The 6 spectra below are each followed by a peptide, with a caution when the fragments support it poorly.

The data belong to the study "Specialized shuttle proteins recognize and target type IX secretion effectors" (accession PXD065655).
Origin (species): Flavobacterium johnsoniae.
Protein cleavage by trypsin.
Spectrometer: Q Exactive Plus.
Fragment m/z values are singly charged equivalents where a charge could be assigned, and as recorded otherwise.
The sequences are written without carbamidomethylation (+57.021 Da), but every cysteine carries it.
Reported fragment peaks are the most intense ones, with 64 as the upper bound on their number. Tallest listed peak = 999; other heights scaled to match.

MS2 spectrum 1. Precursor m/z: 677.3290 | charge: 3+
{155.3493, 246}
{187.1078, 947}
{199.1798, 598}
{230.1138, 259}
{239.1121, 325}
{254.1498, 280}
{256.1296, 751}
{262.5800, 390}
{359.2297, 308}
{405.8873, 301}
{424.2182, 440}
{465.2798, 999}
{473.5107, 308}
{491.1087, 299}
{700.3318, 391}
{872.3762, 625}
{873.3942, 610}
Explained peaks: b2 = 187.1078 | b3-H2O = 256.1296 | y3 = 424.2182 | y5 = 700.3318 | y7 = 872.3762
Top candidate: VSSVLDVTQQTGDFENYK [60%]

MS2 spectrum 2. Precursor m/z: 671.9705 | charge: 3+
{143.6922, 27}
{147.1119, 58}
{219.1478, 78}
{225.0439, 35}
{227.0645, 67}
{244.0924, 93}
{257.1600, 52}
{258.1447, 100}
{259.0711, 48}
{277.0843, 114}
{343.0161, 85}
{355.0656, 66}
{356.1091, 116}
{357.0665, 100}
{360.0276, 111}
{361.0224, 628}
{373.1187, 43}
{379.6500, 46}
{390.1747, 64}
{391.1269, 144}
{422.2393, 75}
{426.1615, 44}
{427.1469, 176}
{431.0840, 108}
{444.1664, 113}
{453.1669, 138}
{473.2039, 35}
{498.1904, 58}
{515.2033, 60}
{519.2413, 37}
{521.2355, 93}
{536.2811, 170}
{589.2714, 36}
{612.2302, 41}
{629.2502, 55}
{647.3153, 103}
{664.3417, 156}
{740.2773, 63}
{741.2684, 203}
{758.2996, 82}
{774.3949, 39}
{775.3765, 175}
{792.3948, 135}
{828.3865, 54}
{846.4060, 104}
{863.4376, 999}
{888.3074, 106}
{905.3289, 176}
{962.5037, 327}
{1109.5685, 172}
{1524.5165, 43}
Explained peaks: y1 = 147.1119 | b2-NH3 = 227.0645 | b2 = 244.0924 | y2-H2O = 257.1600 | y2-NH3 = 258.1447 | internal-EM[Oxidation] = 277.0843 | b3-NH3 = 356.1091 | internal-NEM[Oxidation]-H2O = 373.1187 | internal-QNF = 390.1747 | internal-NEM[Oxidation] = 391.1269 | y3 = 422.2393 | b4-H2O = 426.1615 | b4-NH3 = 427.1469 | b4 = 444.1664 | b5-NH3 = 498.1904 | b5 = 515.2033 | y4 = 536.2811 | b6-NH3 = 612.2302 | b6 = 629.2502 | y5-NH3 = 647.3153 | y5 = 664.3417 | b7-H2O = 740.2773 | b7-NH3 = 741.2684 | b7 = 758.2996 | y6-NH3 = 775.3765 | y6 = 792.3948 | y7-NH3 = 846.4060 | y7 = 863.4376 | b8-NH3 = 888.3074 | b8 = 905.3289 | y8 = 962.5037 | y9 = 1109.5685
Top candidate: QDEAANEM[Oxidation]FVAQQNFQK [99%]

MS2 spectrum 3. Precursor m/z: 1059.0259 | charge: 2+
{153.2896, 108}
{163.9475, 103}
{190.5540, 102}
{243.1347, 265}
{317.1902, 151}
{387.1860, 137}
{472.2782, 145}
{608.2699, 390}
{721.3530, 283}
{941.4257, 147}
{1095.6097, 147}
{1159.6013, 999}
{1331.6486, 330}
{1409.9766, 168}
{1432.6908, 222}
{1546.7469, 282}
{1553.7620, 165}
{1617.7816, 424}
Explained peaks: b2 = 243.1347 | y4-NH3 = 387.1860 | y6 = 608.2699 | y7 = 721.3530 | b10-NH3 = 941.4257 | y11-CH4SO = 1095.6097 | y11 = 1159.6013 | y13 = 1331.6486 | y14 = 1432.6908 | y15 = 1546.7469 | y16 = 1617.7816
Top candidate: IETGVANTGDPVEIIGM[Oxidation]GAEK [90%]

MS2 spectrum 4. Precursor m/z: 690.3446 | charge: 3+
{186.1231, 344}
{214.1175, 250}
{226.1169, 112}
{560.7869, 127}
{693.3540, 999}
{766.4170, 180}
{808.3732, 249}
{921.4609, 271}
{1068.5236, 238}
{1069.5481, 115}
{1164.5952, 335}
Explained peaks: internal-GK = 186.1231 | b2-H2O = 226.1169 | y6 = 693.3540 | y7 = 808.3732 | y8 = 921.4609 | y9 = 1068.5236
Top candidate: KDQSGKEEVFLDPNTFSK [60%]

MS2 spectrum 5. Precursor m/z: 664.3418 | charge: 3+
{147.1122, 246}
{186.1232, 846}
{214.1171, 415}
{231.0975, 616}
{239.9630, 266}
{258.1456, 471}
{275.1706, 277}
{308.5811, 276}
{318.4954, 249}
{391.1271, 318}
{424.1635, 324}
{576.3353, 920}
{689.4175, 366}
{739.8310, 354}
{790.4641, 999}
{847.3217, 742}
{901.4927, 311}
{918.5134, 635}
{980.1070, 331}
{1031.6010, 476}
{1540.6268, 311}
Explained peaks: y1 = 147.1122 | a2 = 186.1232 | b2 = 214.1171 | y2-NH3 = 258.1456 | y2 = 275.1706 | internal-NEM[Oxidation] = 391.1271 | y5 = 576.3353 | y6 = 689.4175 | y7 = 790.4641 | b7 = 847.3217 | y8-NH3 = 901.4927 | y8 = 918.5134 | y9 = 1031.6010
Top candidate: NVNEM[Oxidation]QDILQTLSTLQK [99%]

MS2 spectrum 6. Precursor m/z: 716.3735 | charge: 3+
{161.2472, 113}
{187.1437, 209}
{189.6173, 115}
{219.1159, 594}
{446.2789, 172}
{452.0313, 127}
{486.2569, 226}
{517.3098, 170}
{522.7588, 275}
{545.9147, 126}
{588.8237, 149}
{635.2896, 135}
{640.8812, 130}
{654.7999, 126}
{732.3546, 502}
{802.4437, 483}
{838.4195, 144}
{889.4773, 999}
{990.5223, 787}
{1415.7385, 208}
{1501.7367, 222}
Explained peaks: a2 = 219.1159 | y3 = 446.2789 | internal-EDKI = 486.2569 | y4 = 517.3098 | b10++ = 522.7588 | b6 = 732.3546 | y7 = 802.4437 | y8 = 889.4773 | y9 = 990.5223 | y14 = 1415.7385
Top candidate: M[Oxidation]VEDKIPGGTLTSGIDAWLK [90%]